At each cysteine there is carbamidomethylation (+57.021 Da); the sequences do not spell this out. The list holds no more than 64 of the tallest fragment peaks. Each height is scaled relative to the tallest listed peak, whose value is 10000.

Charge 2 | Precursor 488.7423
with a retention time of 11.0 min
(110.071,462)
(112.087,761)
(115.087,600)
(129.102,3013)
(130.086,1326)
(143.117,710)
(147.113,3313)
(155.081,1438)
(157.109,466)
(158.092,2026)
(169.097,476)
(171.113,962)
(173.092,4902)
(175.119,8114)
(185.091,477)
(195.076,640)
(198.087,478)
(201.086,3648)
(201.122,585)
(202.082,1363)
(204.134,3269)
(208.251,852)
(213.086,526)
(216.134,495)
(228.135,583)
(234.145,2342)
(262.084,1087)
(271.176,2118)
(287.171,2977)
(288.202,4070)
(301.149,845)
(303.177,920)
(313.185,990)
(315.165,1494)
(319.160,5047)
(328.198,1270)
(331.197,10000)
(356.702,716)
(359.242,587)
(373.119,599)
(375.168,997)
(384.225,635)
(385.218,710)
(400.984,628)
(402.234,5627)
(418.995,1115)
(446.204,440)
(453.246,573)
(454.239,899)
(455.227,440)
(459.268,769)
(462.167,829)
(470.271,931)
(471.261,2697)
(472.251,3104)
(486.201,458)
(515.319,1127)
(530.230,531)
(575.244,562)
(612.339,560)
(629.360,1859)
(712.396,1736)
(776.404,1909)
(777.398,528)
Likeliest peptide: AEM[+15.9949]NIAPSK, confident
Mass error: +0.5 ppm
Order not fixed by the main ion series: A1-E2
Fragment assignments: 129.102 [y1-H2O] | 130.086 [y1-NH3] | 147.113 [y1] | 173.092 [a2] | 201.086 [b2] | 216.134 [y2-H2O] | 234.145 [y2] | 313.185 [y3-H2O] | 331.197 [y3] | 375.168 [int. M[+15.9949]NI] | 384.225 [y4-H2O] | 402.234 [y4] | 446.204 [int. M[+15.9949]NIA] | 462.167 [b4] | 515.319 [y5] | 575.244 [b5] | 612.339 [y6-NH3] | 629.360 [y6] | 712.396 [y7-CH4SO]

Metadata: Enzyme: trypsin. MS2 spectra: HCD, acquired on Q Exactive.